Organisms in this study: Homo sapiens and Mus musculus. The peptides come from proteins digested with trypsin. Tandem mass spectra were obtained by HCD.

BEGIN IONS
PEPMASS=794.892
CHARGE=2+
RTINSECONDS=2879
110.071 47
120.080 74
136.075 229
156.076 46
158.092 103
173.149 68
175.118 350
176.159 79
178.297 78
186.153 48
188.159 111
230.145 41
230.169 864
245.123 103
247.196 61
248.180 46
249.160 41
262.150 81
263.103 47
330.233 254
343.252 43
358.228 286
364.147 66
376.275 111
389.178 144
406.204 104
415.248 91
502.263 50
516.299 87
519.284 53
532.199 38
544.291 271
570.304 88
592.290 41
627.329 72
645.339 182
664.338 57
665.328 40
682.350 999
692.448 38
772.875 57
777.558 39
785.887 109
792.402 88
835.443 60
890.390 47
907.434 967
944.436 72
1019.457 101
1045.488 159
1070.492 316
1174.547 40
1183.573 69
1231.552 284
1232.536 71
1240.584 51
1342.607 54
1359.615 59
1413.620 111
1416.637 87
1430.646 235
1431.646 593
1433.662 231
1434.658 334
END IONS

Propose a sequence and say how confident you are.
[TMT6plex]-QGETFDYIGSSR
Conf.: 99%

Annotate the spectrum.
120.080 imm. F; 136.075 imm. Y; 158.092 y1-NH3; 175.118 y1; 230.169 intact tag; 245.123 y2-NH3; 262.150 y2; 263.103 int. FD; 330.233 a1; 358.228 b1; 364.147 int. TFD; 389.178 y4-NH3; 406.204 y4; 415.248 b2; 502.263 y5-NH3; 516.299 a3; 519.284 y5; 544.291 b3; 627.329 b4-H2O; 645.339 b4; 664.338 y6-H2O; 665.328 y6-NH3; 682.350 y6; 785.887 precursor-H2O^2; 792.402 b5; 907.434 b6; 944.436 y8; 1045.488 y9; 1070.492 b7; 1174.547 y10; 1183.573 b8; 1231.552 y11; 1240.584 b9

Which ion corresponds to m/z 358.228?
The peak at m/z 358.228 comes from b1, that is, the first residue (Q), charge 1+.

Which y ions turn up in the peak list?
y1, y2, y4, y5, y6, y8, y9, y10 and y11.

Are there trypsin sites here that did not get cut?
None were missed.